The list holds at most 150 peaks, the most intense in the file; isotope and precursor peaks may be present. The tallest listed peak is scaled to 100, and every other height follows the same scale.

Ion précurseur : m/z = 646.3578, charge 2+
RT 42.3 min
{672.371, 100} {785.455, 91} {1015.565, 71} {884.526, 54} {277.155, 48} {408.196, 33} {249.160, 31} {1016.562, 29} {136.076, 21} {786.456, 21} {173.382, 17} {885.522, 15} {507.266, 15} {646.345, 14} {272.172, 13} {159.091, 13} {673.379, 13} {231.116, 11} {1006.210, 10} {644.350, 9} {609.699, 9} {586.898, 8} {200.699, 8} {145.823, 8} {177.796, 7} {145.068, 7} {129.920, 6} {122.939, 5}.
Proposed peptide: YLMVLGTIEPR
Conf.: confident
Elemental formula: C59H98N14O16S; Protein: D-inositol-3-phosphate glycosyltransferase (mshA1, A0A0D8FY57); Protein positions: 193-203; Residues the ladder does not order: Y1-L2, G6-E9, P10-R11
Peak assignments:
272.172 → y2+
672.371 → y6+
785.455 → y7+
884.526 → y8+
1015.565 → y9+
277.155 → b2+
408.196 → b3+
507.266 → b4+
249.160 → a2+
231.116 → internal MV
136.076 → immonium Y
673.379 → y6+ isotope
786.456 → y7+ isotope
885.522 → y8+ isotope
1016.562 → y9+ isotope

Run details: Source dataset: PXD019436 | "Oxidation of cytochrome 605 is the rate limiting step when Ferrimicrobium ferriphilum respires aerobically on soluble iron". The sample was taken from Ferrimicrobium acidiphilum DSM 19497. Recorded for this sample: strain: DSM 19497; material: cells. enzyme=trypsin. Instrument = Orbitrap Fusion; fragmentation = HCD.